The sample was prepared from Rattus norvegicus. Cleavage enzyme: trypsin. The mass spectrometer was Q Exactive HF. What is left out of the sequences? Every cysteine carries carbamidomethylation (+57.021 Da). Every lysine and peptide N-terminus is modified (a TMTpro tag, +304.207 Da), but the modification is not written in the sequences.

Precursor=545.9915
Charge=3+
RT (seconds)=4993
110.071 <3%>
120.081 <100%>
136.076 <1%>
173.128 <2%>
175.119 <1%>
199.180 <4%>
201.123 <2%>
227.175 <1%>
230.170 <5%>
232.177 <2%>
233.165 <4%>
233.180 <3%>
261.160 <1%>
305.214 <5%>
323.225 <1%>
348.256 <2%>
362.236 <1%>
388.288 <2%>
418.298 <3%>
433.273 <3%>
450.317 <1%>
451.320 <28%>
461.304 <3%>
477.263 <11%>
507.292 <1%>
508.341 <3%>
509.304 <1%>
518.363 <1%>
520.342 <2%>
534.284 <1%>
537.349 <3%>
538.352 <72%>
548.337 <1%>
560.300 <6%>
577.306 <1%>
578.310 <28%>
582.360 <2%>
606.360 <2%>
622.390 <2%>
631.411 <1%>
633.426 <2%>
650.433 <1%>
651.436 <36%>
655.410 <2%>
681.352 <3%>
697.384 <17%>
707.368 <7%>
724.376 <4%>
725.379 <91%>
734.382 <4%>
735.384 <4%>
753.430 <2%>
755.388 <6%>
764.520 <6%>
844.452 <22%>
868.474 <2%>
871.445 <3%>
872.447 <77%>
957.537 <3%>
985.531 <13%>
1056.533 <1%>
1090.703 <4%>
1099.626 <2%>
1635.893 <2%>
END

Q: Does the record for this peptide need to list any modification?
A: No, there is none to report.

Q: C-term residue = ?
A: Lysine, K.

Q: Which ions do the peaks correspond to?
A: {"y1 +K": 451.320, "y2 +S": 538.352, "y3 +I": 651.436, "y4 +I": 764.520, "b1 +G": 362.236, "b2 +D": 477.263, "b3 +T": 578.310, "b4 +F": 725.379, "b5 +F": 872.447, "b6 +I": 985.531, "y2-H2O": 520.342, "y3-H2O": 633.426, "b3-H2O": 560.300, "b4-H2O": 707.368, "a4": 697.384, "a5": 844.452, "a6": 957.537, "internal-IS-CO": 173.128, "internal-II-CO": 199.180, "internal-IS": 201.123, "internal-II": 227.175, "internal-FI-CO": 233.165, "internal-FI": 261.160, "immonium F": 120.081, "tag ion": 305.214}

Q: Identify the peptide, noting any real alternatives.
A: GDTFFIISK (almost certain, 99%)

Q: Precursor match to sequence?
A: m/z (calc) = 545.9916; error = -0.1 ppm.

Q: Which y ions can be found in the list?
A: y1, y2, y3 and y4.